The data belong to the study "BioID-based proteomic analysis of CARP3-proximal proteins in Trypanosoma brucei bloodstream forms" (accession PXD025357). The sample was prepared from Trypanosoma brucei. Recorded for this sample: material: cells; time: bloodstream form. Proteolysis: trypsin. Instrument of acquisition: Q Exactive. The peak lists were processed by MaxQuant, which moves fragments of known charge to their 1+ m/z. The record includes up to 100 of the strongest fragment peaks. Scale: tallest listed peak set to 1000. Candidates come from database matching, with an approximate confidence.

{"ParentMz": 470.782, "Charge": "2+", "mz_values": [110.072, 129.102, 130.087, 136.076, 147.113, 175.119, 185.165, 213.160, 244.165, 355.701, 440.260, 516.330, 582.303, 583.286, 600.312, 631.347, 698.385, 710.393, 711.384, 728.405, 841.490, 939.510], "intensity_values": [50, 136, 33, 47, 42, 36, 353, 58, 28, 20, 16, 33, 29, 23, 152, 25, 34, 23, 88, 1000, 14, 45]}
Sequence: VIPDRVNK, 99%
PTMs: none
Formula: C41H73N13O12
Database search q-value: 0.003
Protein match: Heat shock protein 83 (HSP83, P12861)
Residues: 65-72
Taxon: Trypanosoma brucei
Residues whose order the peaks leave open: R5-N7
Ions assigned: {"y1+": 147.113, "y4+": 516.330, "y5+": 631.347, "y6+": 728.405, "y7+": 841.490, "b2+": 213.160, "y1-H2O+": 129.102, "y1-NH3+": 130.087, "y6-H2O+": 710.393, "y6-NH3+": 711.384, "y6-H2O++": 355.701, "a2+": 185.165, "int(PDRVN)": 582.303}